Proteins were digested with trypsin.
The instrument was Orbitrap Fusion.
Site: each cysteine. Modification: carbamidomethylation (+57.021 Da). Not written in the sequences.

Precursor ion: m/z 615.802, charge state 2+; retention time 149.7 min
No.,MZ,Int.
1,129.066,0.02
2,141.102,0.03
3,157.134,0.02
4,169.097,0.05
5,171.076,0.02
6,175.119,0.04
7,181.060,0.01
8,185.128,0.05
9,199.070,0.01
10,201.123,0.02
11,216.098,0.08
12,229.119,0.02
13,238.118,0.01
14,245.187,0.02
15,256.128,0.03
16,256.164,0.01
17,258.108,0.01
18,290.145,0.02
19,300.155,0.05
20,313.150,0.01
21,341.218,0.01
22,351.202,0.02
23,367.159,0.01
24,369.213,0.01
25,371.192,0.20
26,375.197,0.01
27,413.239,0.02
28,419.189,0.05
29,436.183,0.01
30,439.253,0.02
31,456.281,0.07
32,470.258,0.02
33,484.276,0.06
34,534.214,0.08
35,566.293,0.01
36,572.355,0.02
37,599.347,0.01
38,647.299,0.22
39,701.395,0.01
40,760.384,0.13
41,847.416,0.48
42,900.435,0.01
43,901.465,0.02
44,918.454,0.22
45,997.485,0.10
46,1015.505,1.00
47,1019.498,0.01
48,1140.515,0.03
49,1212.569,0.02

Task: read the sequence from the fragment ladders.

The precursor's neutral mass is 1229.589 Da, given m/z 615.802 and charge 2+.

y ladder, read from the C-terminal end, beginning with water plus a proton (19.018):
y1 175.119: +156.101 = R
y2 290.145: +115.026 = D
y3 419.189: +129.044 = E
y4 534.214: +115.025 = D
y5 647.299: +113.085 = L/I
y6 760.384: +113.085 = L/I
y7 847.416: +87.032 = S
y8 918.454: +71.038 = A
y9 1015.505: +97.051 = P
Last y -> MH+ (whole peptide): 215.09 = a gap that could be N + T, or Q + S

Reading from the N-terminal end, the b series starts at a proton (1.007):
b2 216.098: +215.091 = a gap that could be N + T, or Q + S
b3 313.150: +97.052 = P

Putting the steps together: [215.091]PASLLDEDR. This is not a full sequence. L is written for L/I.

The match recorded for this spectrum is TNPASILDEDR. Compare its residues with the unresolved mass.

Gap 215.091 -> TN (215.091)
The whole peptide comes to 1229.589 Da, against 1229.589 measured.

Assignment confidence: confident
Fragment annotation: 175.12: y1+; 290.15: y2+; 419.19: y3+; 534.21: y4+; 647.30: y5+; 760.38: y6+; 847.42: y7+; 918.45: y8+; 1015.51: y9+; 216.10: b2+; 313.15: b3+; 900.44: y8-H2O+; 997.49: y9-H2O+; 199.07: b2-NH3+; 367.16: b4-NH3+; 566.29: b6-H2O+; 141.10: int(PA-CO); 169.10: int(PA); 201.12: int(SI); 229.12: int(LD); 238.12: int(PAS-H2O); 256.13: int(PAS); 369.21: int(PASI)